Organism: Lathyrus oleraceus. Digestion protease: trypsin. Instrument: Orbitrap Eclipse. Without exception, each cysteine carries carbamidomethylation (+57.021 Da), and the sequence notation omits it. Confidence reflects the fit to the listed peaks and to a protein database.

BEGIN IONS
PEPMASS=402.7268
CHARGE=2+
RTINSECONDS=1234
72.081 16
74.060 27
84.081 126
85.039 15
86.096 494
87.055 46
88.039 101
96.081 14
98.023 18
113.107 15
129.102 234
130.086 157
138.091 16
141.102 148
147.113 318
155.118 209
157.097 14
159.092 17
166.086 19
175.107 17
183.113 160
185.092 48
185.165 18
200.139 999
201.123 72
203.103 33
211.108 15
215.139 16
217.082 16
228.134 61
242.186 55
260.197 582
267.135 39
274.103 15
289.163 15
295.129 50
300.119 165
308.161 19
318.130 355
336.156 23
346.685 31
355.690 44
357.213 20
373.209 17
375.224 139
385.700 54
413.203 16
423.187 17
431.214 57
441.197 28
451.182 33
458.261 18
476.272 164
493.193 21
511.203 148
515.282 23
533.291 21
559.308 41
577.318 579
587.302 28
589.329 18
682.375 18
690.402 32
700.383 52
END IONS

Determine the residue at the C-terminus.
K, that is, lysine.

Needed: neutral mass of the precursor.
By the relation M = (m/z − 1.00728) × 2, M is 803.439 Da.

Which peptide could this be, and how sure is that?
NITTDIK 99%

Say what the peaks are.
74.06 (Imm-T) | 84.08 (Imm-K-NH3) | 86.10 (Imm-L/I) | 87.06 (a1) | 88.04 (Imm-D) | 129.10 (y1-H2O) | 130.09 (y1-NH3) | 147.11 (y1) | 175.11 (internal TT-CO) | 185.09 (internal TT-H2O) | 200.14 (a2) | 203.10 (internal TT) | 211.11 (b2-NH3) | 215.14 (internal IT) | 217.08 (internal TD) | 228.13 (b2) | 242.19 (y2-H2O) | 260.20 (y2) | 289.16 (y5++) | 300.12 (internal TTD-H2O) | 318.13 (internal TTD) | 357.21 (y3-H2O) | 375.22 (y3) | 413.20 (b4-NH3) | 431.21 (internal ITTD) | 458.26 (y4-H2O) | 476.27 (y4) | 559.31 (y5-H2O) | 577.32 (y5) | 690.40 (y6)

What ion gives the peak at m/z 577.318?
m/z 577.318 is y5: the last 5 residues (TTDIK), charge 1+.

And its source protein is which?
Outer plastidial membrane protein porin (POR1, P42054, Pisum sativum), residues 64 to 70 (shared; other genes: 5).

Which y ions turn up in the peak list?
y1, y2, y3, y4, y5 and y6.

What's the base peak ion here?
m/z 200.139 is assigned as a2, that is, the first 2 residues (NI), charge 1+, minus CO.